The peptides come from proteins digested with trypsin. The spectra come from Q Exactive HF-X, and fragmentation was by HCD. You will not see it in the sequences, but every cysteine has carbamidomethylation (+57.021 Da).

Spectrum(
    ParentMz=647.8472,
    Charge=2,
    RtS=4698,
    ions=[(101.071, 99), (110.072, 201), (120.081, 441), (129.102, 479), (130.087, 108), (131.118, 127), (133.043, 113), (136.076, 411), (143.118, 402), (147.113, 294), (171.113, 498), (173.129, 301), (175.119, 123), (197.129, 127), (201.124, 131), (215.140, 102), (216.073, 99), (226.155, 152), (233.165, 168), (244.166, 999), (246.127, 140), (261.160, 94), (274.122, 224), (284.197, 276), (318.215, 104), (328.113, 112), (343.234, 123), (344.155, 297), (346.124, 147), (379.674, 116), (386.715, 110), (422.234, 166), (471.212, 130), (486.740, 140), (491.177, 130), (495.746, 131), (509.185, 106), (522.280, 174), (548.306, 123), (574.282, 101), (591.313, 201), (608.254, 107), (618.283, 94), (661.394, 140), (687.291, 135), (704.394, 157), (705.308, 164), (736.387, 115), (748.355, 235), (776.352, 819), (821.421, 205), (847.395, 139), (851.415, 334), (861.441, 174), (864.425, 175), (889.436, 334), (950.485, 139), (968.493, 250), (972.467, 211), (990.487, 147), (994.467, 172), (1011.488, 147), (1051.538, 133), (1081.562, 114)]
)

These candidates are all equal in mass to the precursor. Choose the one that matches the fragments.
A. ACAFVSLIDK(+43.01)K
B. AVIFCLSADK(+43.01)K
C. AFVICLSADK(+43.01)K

B, AVIFCLSADK(+43.01)K. Totals of matched b and y ions: 2 for A, 8 for B and 5 for C.

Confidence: good, 90%
Fragment matches:
mz,ion
171.113,b(2)
129.102,y(1)-18
120.081,F immonium
143.118,a(2)
147.113,y(1)
284.197,b(3)
591.313,y(5)
864.425,y(7)
994.467,y(8)-17
704.394,y(6)
1011.488,y(8)
847.395,y(7)-17
133.043,C(cam) immonium
130.087,y(1)-17
318.215,y(2)
574.282,y(5)-17